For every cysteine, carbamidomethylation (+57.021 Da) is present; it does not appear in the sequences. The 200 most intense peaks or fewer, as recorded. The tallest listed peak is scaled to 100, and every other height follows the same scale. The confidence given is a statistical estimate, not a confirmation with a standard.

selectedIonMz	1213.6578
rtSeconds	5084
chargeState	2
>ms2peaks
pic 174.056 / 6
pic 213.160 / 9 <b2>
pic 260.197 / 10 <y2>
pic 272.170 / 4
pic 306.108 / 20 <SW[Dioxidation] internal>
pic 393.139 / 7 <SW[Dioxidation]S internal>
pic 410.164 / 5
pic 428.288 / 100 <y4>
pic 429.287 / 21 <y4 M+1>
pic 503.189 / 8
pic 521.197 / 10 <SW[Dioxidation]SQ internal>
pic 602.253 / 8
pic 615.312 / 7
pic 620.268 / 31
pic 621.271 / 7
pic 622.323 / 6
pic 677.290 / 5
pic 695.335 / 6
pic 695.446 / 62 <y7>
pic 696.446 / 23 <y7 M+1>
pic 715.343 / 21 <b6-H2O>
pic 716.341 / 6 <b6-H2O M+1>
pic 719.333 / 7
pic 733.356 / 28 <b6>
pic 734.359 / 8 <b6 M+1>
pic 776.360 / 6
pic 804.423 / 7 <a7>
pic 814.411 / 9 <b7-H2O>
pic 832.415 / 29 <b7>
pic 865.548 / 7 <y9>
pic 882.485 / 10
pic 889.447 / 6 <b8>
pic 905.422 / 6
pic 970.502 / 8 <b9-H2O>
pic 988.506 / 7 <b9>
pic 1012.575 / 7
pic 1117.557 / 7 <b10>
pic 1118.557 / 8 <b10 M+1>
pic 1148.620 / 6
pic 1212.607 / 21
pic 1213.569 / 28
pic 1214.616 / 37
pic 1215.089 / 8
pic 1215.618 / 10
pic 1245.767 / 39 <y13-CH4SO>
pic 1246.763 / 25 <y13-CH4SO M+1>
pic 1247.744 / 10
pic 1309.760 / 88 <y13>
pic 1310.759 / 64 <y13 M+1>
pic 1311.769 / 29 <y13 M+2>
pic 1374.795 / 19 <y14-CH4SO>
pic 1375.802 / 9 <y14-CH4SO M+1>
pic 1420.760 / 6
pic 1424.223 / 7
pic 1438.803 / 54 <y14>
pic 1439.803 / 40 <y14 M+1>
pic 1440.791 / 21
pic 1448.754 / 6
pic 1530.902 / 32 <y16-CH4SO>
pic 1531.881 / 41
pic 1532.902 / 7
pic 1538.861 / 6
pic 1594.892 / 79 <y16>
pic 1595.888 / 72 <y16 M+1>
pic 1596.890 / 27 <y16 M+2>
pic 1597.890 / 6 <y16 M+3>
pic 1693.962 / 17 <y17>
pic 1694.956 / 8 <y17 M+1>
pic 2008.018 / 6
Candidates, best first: {"IVSW[Dioxidation]SQVGVEPSIM[Oxidation]GIGPIPAIK": 0.85, "other": 0.15}
Calculated monoisotopic mass: 2425.2927 Da | Share of listed intensity explained: 75% | Backbone bonds with an ion: 10 of 22 | Source protein: Acetyl-CoA acetyltransferase, cytosolic (ACAT2, Q9BWD1) | Residues whose order the peaks leave open: I1-V2, S3-Q6, P11-M14, G15-I16, G17-I19, P20-A21, I22-K23

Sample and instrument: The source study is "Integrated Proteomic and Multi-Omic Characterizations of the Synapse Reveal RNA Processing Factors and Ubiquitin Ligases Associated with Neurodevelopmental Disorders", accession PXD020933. The study covers Homo sapiens and Mus musculus. Sample details: strain: hiPSC-derived induced neurons; material: induced neurons; time: 3 weeks; extract: postsynaptic density fraction. Proteolysis was carried out with trypsin. Instrument: Q Exactive (fragmentation by HCD).